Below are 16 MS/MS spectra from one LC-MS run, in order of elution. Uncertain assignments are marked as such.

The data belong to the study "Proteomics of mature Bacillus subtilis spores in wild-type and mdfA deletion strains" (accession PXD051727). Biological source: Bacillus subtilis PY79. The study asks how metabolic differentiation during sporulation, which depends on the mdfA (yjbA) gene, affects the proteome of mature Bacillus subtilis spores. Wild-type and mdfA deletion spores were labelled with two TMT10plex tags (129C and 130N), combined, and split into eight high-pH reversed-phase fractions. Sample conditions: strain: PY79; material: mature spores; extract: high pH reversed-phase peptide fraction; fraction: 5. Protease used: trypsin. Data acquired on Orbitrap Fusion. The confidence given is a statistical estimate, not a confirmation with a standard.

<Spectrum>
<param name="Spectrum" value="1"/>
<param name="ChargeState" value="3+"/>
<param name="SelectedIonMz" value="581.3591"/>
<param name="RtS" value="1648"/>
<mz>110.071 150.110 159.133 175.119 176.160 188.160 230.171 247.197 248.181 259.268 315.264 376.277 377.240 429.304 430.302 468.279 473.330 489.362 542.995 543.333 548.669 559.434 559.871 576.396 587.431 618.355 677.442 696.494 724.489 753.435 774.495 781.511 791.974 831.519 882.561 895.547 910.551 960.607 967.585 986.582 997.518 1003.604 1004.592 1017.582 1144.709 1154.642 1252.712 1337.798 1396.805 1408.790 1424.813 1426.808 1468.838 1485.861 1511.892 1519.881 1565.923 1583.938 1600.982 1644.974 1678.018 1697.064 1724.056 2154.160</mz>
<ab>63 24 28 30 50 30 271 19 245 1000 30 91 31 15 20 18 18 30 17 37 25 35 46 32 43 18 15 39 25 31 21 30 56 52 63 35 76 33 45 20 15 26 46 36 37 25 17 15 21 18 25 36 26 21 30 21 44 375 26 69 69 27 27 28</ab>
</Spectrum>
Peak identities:
376.28 → y1
489.36 → y2
576.40 → y3
677.44 → y4
774.50 → y5
831.52 → y6
1017.58 → y8
1154.64 → y9
587.43 → b1
724.49 → b2
781.51 → b3
910.55 → b4
967.59 → b5
1252.71 → b8
559.43 → a1
696.49 → a2
882.56 → a4
110.07 → immonium H
230.17 → cleaved tag
Shortlist:
- (+229.16)-K(+229.16)HGEGPTSLK(+229.16) picked at isotope +1 - 0.99
Protein match: HTH-type transcriptional regulator CymR (cymR, O34527)
Protein's organism: Bacillus subtilis

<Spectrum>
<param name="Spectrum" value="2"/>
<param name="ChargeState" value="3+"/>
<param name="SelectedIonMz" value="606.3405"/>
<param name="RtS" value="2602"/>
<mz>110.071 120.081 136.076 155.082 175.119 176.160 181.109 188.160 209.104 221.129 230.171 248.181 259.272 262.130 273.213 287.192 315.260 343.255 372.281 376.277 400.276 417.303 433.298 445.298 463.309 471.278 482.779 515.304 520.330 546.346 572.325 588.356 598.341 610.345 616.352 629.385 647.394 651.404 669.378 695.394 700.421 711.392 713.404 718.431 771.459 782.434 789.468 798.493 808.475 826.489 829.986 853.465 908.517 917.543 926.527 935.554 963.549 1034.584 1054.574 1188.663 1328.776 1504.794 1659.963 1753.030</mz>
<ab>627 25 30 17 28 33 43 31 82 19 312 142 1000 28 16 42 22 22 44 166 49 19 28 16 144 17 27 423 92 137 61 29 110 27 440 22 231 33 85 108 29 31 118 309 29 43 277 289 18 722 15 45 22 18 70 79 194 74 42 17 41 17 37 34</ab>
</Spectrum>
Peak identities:
376.28 → y1
463.31 → y2
610.35 → y3
711.39 → y4
782.43 → y5
853.47 → y6
287.19 → b1
400.28 → b2
515.30 → b3
616.35 → b4
713.40 → b5
826.49 → b6
963.55 → b7
1034.58 → b8
445.30 → y2-H2O
546.35 → y3-CH4SO
647.39 → y4-CH4SO
718.43 → y5-CH4SO
789.47 → y6-CH4SO
926.53 → y7-CH4SO
598.34 → b4-H2O
695.39 → b5-H2O
808.48 → b6-H2O
1188.66 → b10-H2O
372.28 → a2
588.36 → a4
798.49 → a6
935.55 → a7
181.11 → internal HA-CO
209.10 → internal HA
110.07 → immonium H
230.17 → cleaved tag
Shortlist:
- (+229.16)-GIDTPLHAATM(+15.99)SK(+229.16) picked at isotope +1 - 0.99
Protein match: Tryptophan synthase beta chain (trpB, A3F3G5)
Protein's organism: Bacillus subtilis

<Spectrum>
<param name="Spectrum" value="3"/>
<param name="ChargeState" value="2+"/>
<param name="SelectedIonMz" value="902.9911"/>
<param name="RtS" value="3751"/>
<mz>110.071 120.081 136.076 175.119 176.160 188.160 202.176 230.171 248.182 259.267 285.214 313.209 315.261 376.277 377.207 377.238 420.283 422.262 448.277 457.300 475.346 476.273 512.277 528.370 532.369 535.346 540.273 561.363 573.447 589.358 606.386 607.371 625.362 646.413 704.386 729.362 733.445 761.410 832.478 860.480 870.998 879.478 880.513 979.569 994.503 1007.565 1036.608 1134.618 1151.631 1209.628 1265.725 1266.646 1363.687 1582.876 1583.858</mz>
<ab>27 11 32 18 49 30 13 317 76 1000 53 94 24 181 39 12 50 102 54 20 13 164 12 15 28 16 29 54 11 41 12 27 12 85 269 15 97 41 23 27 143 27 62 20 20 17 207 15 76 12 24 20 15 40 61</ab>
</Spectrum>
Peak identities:
376.28 → y1
475.35 → y2
532.37 → y3
646.41 → y5
733.45 → y6
880.51 → y7
1036.61 → y9
1151.63 → y10
377.21 → b1
540.27 → b2
476.27 → b2-CH4SO
589.36 → b3-CH4SO
704.39 → b4-CH4SO
761.41 → b5-CH4SO
860.48 → b6-CH4SO
512.28 → a2
625.36 → a3
120.08 → immonium F
136.08 → immonium Y
230.17 → cleaved tag
Shortlist:
- (+229.16)-M(+15.99)YIDGVFSGGGVK(+229.16) picked at isotope +1 - 0.99
Protein match: Uncharacterized protein YqhO (yqhO, P54513)
Protein's organism: Bacillus subtilis

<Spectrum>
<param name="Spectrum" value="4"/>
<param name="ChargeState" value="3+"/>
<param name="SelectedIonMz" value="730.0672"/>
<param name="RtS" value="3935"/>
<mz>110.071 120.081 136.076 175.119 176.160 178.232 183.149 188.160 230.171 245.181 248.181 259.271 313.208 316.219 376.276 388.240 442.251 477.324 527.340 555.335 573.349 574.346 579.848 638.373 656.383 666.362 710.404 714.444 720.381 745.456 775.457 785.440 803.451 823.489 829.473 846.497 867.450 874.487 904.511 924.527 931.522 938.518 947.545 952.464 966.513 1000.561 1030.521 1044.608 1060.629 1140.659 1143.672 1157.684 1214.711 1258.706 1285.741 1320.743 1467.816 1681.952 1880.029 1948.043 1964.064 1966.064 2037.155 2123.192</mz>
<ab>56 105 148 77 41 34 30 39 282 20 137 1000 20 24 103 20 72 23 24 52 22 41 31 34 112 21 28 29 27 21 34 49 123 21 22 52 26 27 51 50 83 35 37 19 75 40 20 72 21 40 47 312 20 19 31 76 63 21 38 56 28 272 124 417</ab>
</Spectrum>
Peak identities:
175.12 → y1
846.50 → y5
947.55 → y6
1060.63 → y7
1157.68 → y8
1320.74 → y9
1467.82 → y10
1681.95 → y12
720.38 → b4
867.45 → b5
1030.52 → b6
714.44 → y4-NH3
829.47 → y5-NH3
1140.66 → y8-NH3
442.25 → b2-CH4SO
555.34 → b3-CH4SO
656.38 → b4-CH4SO
803.45 → b5-CH4SO
966.51 → b6-CH4SO
120.08 → immonium F
136.08 → immonium Y
230.17 → cleaved tag
Shortlist:
- (+229.16)-M(+15.99)EITFYPLTDAQK(+229.16)R picked at isotope +1 - 0.99
Protein match: Surfactin synthase subunit 1 (srfAA, P27206)
Protein's organism: Bacillus subtilis

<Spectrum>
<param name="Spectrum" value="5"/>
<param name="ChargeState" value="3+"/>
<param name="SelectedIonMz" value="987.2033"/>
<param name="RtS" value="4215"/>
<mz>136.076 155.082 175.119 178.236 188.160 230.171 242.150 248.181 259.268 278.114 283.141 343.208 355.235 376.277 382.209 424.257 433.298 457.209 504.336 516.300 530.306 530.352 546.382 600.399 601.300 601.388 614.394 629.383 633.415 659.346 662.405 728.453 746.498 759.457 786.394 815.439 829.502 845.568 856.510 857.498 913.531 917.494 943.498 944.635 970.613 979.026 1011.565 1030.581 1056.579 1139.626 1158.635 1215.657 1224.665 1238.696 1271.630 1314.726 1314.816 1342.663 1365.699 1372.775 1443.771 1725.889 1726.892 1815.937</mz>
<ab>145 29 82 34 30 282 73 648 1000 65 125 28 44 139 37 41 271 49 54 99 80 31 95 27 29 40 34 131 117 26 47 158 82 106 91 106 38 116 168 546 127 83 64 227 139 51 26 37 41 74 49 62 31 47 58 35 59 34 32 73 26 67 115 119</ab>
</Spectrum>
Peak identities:
376.28 → y1
433.30 → y2
504.34 → y3
662.41 → y5
759.46 → y6
856.51 → y7
913.53 → y8
516.30 → b3
629.38 → b4
728.45 → b5
857.50 → b6
1011.57 → b8
1139.63 → b9
1238.70 → b10
601.39 → a4
829.50 → a6
278.11 → internal GYG
283.14 → internal PGQ
382.21 → internal PGQV
136.08 → immonium Y
230.17 → cleaved tag
Shortlist:
- (+229.16)-TGQIVEPGQVIGSVGSSGYGPPGTAGK(+229.16) picked at isotope +1 - 0.99
Protein match: L-Ala--D-Glu endopeptidase (lytH, O32130)
Protein's organism: Bacillus subtilis

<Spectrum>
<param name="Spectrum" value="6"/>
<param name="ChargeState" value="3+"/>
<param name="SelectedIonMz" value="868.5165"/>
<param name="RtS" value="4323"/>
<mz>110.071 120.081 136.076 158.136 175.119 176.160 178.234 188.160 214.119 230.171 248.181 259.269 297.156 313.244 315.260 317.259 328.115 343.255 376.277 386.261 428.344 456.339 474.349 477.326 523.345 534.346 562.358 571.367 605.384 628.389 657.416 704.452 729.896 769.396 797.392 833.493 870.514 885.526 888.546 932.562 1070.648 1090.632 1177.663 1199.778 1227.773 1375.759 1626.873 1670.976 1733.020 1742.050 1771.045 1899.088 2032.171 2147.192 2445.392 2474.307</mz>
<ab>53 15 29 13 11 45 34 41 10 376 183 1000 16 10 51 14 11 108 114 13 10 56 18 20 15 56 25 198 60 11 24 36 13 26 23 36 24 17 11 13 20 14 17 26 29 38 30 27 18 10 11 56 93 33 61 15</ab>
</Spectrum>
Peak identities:
376.28 → y1
477.33 → y2
534.35 → y3
605.38 → y4
704.45 → y5
833.49 → y6
932.56 → y7
1090.63 → y9
1177.66 → y10
1375.76 → y12
1733.02 → y13
2032.17 → y16
2147.19 → y17
343.26 → b1
456.34 → b2
571.37 → b3
628.39 → b4
870.51 → b6
1227.77 → b7
1670.98 → b12
885.53 → b13++
1899.09 → b14
315.26 → a1
428.34 → a2
1199.78 → a7
657.42 → internal GLEK(+229.16)
230.17 → cleaved tag
Shortlist:
- (+229.16)-LLN(+0.98)GLEK(+229.16)PTSGTVEVAGTK(+229.16) picked at isotope +1 - 0.90
Protein match: Methionine import ATP-binding protein MetN (metN, O32169)
Protein's organism: Bacillus subtilis

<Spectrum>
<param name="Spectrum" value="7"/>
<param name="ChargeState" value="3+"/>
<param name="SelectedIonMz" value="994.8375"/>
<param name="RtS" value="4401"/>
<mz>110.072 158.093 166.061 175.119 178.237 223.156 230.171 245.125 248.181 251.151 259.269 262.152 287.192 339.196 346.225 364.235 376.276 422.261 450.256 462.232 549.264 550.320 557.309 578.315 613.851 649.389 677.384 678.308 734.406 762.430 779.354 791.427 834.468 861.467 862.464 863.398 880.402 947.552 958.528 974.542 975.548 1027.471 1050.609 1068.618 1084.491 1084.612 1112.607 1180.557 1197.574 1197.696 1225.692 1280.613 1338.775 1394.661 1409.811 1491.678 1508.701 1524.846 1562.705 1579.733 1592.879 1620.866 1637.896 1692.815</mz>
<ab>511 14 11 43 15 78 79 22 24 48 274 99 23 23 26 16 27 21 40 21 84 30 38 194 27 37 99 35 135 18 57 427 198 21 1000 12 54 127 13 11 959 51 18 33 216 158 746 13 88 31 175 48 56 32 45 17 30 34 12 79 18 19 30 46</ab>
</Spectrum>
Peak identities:
175.12 → y1
262.15 → y2
462.23 → y4
549.26 → y5
678.31 → y6
779.35 → y7
880.40 → y8
1027.47 → y9
1084.49 → y10
1197.57 → y11
287.19 → b1
450.26 → b2
578.32 → b3
677.38 → b4
734.41 → b5
791.43 → b6
862.46 → b7
975.55 → b8
1112.61 → b9
1225.69 → b10
1338.78 → b11
1409.81 → b12
762.43 → b13++
1637.90 → b14
158.09 → y1-NH3
245.13 → y2-NH3
1180.56 → y11-NH3
1280.61 → y12-CH4SO
1394.66 → y13-CH4SO
1508.70 → y14-CH4SO
1579.73 → y15-CH4SO
1692.82 → y16-CH4SO
958.53 → b8-NH3
1620.87 → b14-NH3
422.26 → a2
550.32 → a3
649.39 → a4
834.47 → a7
947.55 → a8
1084.61 → a9
1197.70 → a10
223.16 → internal IH-CO
251.15 → internal IH
364.24 → internal IHI
110.07 → immonium H
230.17 → cleaved tag
Shortlist:
- (+229.16)-GYQVGGAIHIIANNM(+15.99)IGFTTESAESR picked at isotope +1 - 0.98
Protein match: 2-oxoglutarate dehydrogenase E1 component (odhA, P23129)
Protein's organism: Bacillus subtilis

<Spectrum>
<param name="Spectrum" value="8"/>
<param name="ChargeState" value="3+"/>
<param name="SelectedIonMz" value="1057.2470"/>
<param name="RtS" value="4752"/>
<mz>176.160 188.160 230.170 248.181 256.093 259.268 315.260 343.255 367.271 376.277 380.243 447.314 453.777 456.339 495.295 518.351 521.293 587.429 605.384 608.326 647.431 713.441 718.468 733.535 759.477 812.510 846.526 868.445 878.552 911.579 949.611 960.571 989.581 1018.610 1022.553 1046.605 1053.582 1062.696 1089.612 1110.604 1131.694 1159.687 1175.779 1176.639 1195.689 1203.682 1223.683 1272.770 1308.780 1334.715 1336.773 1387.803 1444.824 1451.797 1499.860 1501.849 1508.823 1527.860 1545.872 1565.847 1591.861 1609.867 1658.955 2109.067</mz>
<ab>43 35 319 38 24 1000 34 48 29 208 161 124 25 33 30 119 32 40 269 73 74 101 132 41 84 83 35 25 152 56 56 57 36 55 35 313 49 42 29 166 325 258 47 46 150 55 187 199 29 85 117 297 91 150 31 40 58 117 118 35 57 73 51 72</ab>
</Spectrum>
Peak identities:
376.28 → y1
447.31 → y2
518.35 → y3
605.38 → y4
718.47 → y5
846.53 → y6
960.57 → y7
1089.61 → y8
1176.64 → y9
1334.72 → y11
587.43 → b1
759.48 → b3
380.24 → b3++
453.78 → b4++
1053.58 → b5
1110.60 → b6
1223.68 → b7
1336.77 → b8
1451.80 → b9
1508.82 → b10
1609.87 → b11
989.58 → b5-CH4SO
1046.61 → b6-CH4SO
1159.69 → b7-CH4SO
1272.77 → b8-CH4SO
1387.80 → b9-CH4SO
1444.82 → b10-CH4SO
1545.87 → b11-CH4SO
1591.86 → b11-H2O
1658.96 → b12-CH4SO
1195.69 → a7
1308.78 → a8
230.17 → cleaved tag
Shortlist:
- (+229.16)-K(+229.16)GDFM(+15.99)GILN(+0.98)GTIIGTSENQLSAAK(+229.16) - 0.99
Precursor mass error: -3.7 ppm
Protein match: Protein YloV (yloV, O34751)
Protein's organism: Bacillus subtilis

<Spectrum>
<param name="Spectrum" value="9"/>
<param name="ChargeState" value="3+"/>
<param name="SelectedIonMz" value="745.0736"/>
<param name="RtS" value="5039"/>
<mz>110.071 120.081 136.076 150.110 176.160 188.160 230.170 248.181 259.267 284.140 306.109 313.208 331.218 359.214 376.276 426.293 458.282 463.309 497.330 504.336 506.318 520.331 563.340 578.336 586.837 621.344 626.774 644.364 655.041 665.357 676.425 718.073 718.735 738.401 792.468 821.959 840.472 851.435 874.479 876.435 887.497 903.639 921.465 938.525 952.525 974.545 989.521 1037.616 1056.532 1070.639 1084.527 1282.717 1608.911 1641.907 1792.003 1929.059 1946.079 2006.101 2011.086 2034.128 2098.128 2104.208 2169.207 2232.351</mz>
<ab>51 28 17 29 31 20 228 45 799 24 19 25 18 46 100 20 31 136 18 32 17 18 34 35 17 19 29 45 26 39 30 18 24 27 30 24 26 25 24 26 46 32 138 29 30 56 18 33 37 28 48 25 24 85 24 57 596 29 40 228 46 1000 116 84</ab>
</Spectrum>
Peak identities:
376.28 → y1
463.31 → y2
520.33 → y3
738.40 → y5
887.50 → y14++
921.47 → b6
1084.53 → b7
1056.53 → a7
110.07 → immonium H
136.08 → immonium Y
230.17 → cleaved tag
Shortlist:
- (+229.16)-DNPHLDYIAILSMGSK(+229.16) picked at isotope +1 - 0.80

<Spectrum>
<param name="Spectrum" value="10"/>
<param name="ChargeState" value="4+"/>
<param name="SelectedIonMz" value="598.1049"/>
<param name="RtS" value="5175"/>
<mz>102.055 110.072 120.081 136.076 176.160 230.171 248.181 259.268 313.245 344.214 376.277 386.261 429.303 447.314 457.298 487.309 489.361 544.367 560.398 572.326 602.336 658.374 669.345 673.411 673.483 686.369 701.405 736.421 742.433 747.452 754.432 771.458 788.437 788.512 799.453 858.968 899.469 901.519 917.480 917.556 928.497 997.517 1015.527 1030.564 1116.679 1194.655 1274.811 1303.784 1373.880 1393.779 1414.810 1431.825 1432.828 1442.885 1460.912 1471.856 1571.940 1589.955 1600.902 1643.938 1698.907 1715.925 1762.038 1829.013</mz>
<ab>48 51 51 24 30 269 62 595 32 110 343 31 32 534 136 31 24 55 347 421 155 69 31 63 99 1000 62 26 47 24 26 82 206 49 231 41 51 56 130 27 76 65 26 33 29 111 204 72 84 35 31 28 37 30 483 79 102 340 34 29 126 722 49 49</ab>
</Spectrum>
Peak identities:
376.28 → y1
447.31 → y2
560.40 → y3
673.48 → y4
788.51 → y5
917.56 → y6
1274.81 → y7
1373.88 → y8
1460.91 → y9
1589.96 → y10
344.21 → b1
457.30 → b2
572.33 → b3
686.37 → b4
799.45 → b5
928.50 → b6
1015.53 → b7
1471.86 → b9
1600.90 → b10
1715.93 → b11
1829.01 → b12
1571.94 → y10-H2O
669.35 → b4-NH3
997.52 → b7-H2O
1698.91 → b11-NH3
429.30 → a2
658.37 → a4
771.46 → a5
487.31 → internal K(+229.16)E
544.37 → internal SVK(+229.16)
602.34 → internal K(+229.16)ED
673.41 → internal ESVK(+229.16)
701.41 → internal VK(+229.16)ED
102.06 → immonium E
230.17 → cleaved tag
Shortlist:
- (+229.16)-NLDNIESVK(+229.16)EDILAK(+229.16) picked at isotope +1 - 0.99
Protein match: NADPH-dependent reductase BacG (bacG, P39644)
Protein's organism: Bacillus subtilis

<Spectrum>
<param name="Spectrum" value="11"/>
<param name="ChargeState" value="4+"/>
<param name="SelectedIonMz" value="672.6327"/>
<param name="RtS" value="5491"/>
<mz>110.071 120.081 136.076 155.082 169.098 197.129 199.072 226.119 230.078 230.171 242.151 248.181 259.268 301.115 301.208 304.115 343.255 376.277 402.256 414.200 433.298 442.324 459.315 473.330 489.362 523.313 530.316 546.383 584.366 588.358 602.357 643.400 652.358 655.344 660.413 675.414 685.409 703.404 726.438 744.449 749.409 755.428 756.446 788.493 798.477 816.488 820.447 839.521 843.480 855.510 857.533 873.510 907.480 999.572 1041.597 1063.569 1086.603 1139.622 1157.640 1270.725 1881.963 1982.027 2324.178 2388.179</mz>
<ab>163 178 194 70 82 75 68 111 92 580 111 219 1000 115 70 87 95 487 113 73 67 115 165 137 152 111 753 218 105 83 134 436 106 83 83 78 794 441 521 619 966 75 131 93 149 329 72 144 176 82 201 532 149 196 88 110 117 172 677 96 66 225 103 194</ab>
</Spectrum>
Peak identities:
523.31 → y2
652.36 → y3
749.41 → y4
820.45 → y5
907.48 → y6
1063.57 → y8
301.21 → b1
402.26 → b2
530.32 → b3
643.40 → b4
744.45 → b5
857.53 → b6
1086.60 → b8
1157.64 → b9
1270.73 → b10
459.32 → y2-CH4SO
588.36 → y3-CH4SO
685.41 → y4-CH4SO
756.45 → y5-CH4SO
843.48 → y6-CH4SO
999.57 → y8-CH4SO
726.44 → b5-H2O
839.52 → b6-H2O
1139.62 → b9-H2O
301.12 → internal NN(+0.98)A
414.20 → internal LNN(+0.98)A
584.37 → internal PEK(+229.16)
230.17 → cleaved tag
Shortlist:
- (+229.16)-ATQITLNN(+0.98)ALQLIGVSAPEK(+229.16)M(+15.99) - 0.75
- (+229.16)-ATQITLN(+0.98)NALQLIGVSAPEK(+229.16)M(+15.99) - 0.25
The site of the modification is ambiguous.
Protein match: Arginine--tRNA ligase (argS, P46906)
Protein's organism: Bacillus subtilis

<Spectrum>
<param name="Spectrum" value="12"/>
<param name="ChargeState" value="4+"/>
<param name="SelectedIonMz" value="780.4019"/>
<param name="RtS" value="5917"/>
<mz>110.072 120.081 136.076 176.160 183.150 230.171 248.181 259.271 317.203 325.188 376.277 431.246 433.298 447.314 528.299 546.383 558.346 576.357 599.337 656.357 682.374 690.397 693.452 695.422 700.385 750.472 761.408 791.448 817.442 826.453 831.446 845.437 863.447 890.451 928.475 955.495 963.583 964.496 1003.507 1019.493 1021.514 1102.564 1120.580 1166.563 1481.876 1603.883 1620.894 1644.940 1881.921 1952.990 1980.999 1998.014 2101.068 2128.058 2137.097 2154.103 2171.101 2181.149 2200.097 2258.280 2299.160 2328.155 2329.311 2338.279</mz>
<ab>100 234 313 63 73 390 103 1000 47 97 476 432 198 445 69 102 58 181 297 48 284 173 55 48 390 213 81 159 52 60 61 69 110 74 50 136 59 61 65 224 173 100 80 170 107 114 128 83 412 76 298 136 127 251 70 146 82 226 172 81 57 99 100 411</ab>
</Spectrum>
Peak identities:
376.28 → y1
447.31 → y2
576.36 → y3
690.40 → y4
791.45 → y5
1620.89 → y12
1998.01 → y15
2154.10 → y17
317.20 → b1
431.25 → b2
528.30 → b3
599.34 → b4
700.39 → b5
863.45 → b6
964.50 → b7
1021.51 → b8
1120.58 → b9
1881.92 → b15
1981.00 → b16
2128.06 → b17
558.35 → y3-H2O
2137.10 → y17-NH3
682.37 → b5-H2O
845.44 → b6-H2O
1003.51 → b8-H2O
1952.99 → a16
120.08 → immonium F
136.08 → immonium Y
230.17 → cleaved tag
Shortlist:
- (+229.16)-SNPATYTGVFDDIRDVFAQTNEAK(+229.16) picked at isotope +1 - 0.98
Protein match: UvrABC system protein A (uvrA, O34863)
Protein's organism: Bacillus subtilis

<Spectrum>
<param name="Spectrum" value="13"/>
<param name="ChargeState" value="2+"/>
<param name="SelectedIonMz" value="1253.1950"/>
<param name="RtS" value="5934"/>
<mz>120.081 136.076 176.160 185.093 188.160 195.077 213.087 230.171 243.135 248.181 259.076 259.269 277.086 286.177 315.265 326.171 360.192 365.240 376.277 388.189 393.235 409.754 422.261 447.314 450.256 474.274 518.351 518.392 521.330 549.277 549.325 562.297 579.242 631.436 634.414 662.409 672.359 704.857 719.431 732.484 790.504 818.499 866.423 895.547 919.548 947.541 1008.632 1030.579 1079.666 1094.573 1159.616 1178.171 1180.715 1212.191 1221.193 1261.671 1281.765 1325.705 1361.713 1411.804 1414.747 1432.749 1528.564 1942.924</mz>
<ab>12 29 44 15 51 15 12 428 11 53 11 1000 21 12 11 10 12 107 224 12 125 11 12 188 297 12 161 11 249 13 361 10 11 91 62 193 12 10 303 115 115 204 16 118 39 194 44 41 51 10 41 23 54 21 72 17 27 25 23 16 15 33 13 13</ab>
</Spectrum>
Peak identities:
376.28 → y1
447.31 → y2
518.35 → y3
631.44 → y4
732.48 → y5
895.55 → y6
1008.63 → y7
1079.67 → y8
1180.72 → y9
1281.77 → y10
393.24 → b1
450.26 → b2
549.33 → b3
662.41 → b4
719.43 → b5
818.50 → b6
947.54 → b7
1094.57 → b8
1030.58 → b8-CH4SO
1159.62 → b9-CH4SO
1361.71 → b11-CH4SO
1432.75 → b12-CH4SO
365.24 → a1
422.26 → a2
521.33 → a3
634.41 → a4
790.50 → a6
919.55 → a7
259.08 → internal EM(+15.99)-H2O
277.09 → internal EM(+15.99)
286.18 → internal TAL
136.08 → immonium Y
230.17 → cleaved tag
Shortlist:
- (+229.16)-YGVLGVEM(+15.99)ETTALYTLAAK(+229.16) picked at isotope +1 - 0.99
Protein match: Purine nucleoside phosphorylase DeoD-type (deoD, O34925)
Protein's organism: Bacillus subtilis

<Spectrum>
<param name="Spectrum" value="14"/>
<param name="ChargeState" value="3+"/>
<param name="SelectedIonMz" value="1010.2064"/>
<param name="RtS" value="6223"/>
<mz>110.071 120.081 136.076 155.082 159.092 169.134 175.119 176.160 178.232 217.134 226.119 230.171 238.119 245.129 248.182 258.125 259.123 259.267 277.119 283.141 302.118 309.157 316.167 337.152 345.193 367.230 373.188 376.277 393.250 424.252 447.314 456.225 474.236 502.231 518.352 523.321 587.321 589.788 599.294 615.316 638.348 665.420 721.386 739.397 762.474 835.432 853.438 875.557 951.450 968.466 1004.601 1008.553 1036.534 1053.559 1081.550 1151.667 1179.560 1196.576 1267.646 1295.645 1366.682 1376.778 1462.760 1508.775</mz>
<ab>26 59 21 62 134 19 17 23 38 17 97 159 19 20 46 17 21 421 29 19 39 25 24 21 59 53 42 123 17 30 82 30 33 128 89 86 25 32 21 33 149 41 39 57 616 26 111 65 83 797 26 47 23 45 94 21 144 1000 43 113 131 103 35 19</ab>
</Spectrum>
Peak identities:
376.28 → y1
447.31 → y2
518.35 → y3
665.42 → y4
762.47 → y5
875.56 → y6
1004.60 → y7
1151.67 → y8
1376.78 → y11
367.23 → b1
424.25 → b2
523.32 → b3
638.35 → b4
739.40 → b5
853.44 → b6
968.47 → b7
1081.55 → b8
1196.58 → b9
1295.65 → b10
1366.68 → b11
721.39 → b5-H2O
835.43 → b6-H2O
1179.56 → b9-NH3
589.79 → b9-H2O++
1053.56 → a8
1267.65 → a10
155.08 → internal PG
217.13 → internal PF-CO
226.12 → internal PGA
245.13 → internal PF
258.13 → internal AW
277.12 → internal FE
316.17 → internal PFA
373.19 → internal PGAF
502.23 → internal PGAFE
615.32 → internal PGAFEI
110.07 → immonium H
120.08 → immonium F
159.09 → immonium W
230.17 → cleaved tag
Shortlist:
- (+229.16)-HGVDTNDIDVAWVPGAFEIPFAAK(+229.16) picked at isotope +1 - 0.98
Protein match: 6,7-dimethyl-8-ribityllumazine synthase (ribH, P11998)
Protein's organism: Bacillus subtilis

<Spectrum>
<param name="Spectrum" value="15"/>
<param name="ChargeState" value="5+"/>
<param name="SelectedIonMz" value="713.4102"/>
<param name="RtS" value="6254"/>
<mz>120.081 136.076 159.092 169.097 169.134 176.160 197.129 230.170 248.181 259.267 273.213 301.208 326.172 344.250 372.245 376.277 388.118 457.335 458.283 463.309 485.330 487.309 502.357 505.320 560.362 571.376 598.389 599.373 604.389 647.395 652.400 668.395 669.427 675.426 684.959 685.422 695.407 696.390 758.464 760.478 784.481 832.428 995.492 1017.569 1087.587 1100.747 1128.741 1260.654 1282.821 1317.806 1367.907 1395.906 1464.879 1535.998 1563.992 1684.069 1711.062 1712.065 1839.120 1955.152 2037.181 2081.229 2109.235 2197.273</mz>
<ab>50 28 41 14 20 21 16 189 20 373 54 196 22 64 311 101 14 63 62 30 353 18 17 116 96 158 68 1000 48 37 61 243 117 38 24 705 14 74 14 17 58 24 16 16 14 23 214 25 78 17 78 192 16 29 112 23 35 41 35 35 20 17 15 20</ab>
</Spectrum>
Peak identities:
376.28 → y1
505.32 → y2
604.39 → y3
675.43 → y4
458.28 → b2
1128.74 → b6
1282.82 → b8
1395.91 → b9
1563.99 → b11
1711.06 → b12
1839.12 → b13
2197.27 → b17
487.31 → y2-H2O
758.46 → y5-CH4SO
1087.59 → y8-CH4SO
2037.18 → b15-H2O
1100.75 → a6
1367.91 → a9
1536.00 → a11
120.08 → immonium F
230.17 → cleaved tag
1712.07 → b12 isotope
Shortlist:
- (+229.16)-IDLSLK(+229.16)PGLPAFQDTAAVLAEEM(+15.99)AVEK(+229.16) picked at isotope +3 - 0.99
Protein match: D-ribose pyranase (rbsD, P36946)
Protein's organism: Bacillus subtilis

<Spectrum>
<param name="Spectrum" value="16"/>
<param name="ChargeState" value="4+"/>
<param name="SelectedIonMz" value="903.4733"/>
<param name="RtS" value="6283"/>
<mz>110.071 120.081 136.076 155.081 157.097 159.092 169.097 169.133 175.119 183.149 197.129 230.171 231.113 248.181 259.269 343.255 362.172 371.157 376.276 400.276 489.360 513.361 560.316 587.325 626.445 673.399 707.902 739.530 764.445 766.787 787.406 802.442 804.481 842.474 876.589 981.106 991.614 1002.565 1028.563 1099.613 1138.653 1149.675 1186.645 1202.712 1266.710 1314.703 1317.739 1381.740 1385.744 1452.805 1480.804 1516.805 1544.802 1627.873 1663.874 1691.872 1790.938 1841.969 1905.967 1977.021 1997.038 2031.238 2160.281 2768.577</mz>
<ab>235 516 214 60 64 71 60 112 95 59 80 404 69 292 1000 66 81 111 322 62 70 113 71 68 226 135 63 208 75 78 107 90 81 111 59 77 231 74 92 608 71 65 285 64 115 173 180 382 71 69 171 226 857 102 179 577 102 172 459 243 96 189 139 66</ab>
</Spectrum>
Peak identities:
175.12 → y1
560.32 → y5
673.40 → y6
802.44 → y7
1002.57 → y9
1099.61 → y10
1186.65 → y11
1314.70 → y13
1385.74 → y14
400.28 → b2
513.36 → b3
626.45 → b4
739.53 → b5
876.59 → b6
991.61 → b7
1138.65 → b8
1266.71 → b9
1381.74 → b10
1544.80 → b11
1691.87 → b12
1790.94 → b13
1905.97 → b14
1977.02 → b15
1202.71 → b9-CH4SO
1317.74 → b10-CH4SO
1480.80 → b11-CH4SO
1627.87 → b12-CH4SO
1841.97 → b14-CH4SO
1516.81 → a11
1663.87 → a12
169.13 → internal PV-CO
197.13 → internal PV
362.17 → internal FVD
110.07 → immonium H
120.08 → immonium F
136.08 → immonium Y
230.17 → cleaved tag
Shortlist:
- (+229.16)-AVLLIHDM(+15.99)QN(+0.98)YFVDAFTAGASPVTELSANIR picked at isotope +1 - 0.85
Protein match: Isochorismatase (dhbB, P45743)
Protein's organism: Bacillus subtilis